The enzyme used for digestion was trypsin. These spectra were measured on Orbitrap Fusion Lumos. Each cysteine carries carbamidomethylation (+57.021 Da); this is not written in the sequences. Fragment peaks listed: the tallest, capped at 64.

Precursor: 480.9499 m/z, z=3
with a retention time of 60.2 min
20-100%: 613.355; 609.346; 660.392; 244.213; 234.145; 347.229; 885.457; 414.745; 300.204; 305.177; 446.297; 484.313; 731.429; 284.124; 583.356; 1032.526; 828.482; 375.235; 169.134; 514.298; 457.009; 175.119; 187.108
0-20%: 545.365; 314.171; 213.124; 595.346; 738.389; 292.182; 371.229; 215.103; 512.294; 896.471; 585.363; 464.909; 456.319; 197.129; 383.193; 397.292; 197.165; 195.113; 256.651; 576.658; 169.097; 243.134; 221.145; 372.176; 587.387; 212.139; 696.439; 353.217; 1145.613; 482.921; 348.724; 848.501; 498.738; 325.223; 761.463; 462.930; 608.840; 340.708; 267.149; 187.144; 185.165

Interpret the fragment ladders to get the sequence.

In neutral form, the 3+ precursor at m/z 480.9499 has a mass of 1439.828 Da.

y ladder, read from the C-terminal end, beginning with water plus a proton (19.018):
y2 234.145: +215.127 = a mass that would fit K + S
y3 347.229: +113.084 = L/I
y4 446.297: +99.068 = V
y5 545.365: +99.068 = V
y6 660.392: +115.027 = D
y7 731.429: +71.037 = A
y8 828.482: +97.053 = P
From: last y ion; to: whole peptide (MH+); difference: 612.35 = a stretch that the mass alone does not identify

b series, N-terminal residue first, counted from a proton (1.007):
b ion 371.229: +370.222 = a stretch that the mass alone does not identify
b ion 484.313: +113.084 = L/I
b ion 613.355: +129.042 = E
b ion 896.471: +283.116 = a mass that would fit P + W

From these steps alone: [370.222 Da]LEPADVVL[215.127 Da]. I and L are not distinguished.

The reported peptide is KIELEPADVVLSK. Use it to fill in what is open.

- KIE: calculated 370.222, observed 370.222
- SK: calculated 215.127, observed 215.127
Its calculated mass is 1439.824 Da, and the precursor gives 1439.828.

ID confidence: high
Peak annotations:
234.145: y2+
284.124: int. PAD
314.171: int. DVV
347.229: y3+
353.217: b3-H2O+
371.229: b3+
372.176: int. ELE
383.193: int. PADV
414.745: y8++
446.297: y4+
456.319: a4+
484.313: b4+
545.365: y5+
585.363: a5+
595.346: b5-H2O+
613.355: b5+
660.392: y6+
731.429: y7+
828.482: y8+
896.471: b8+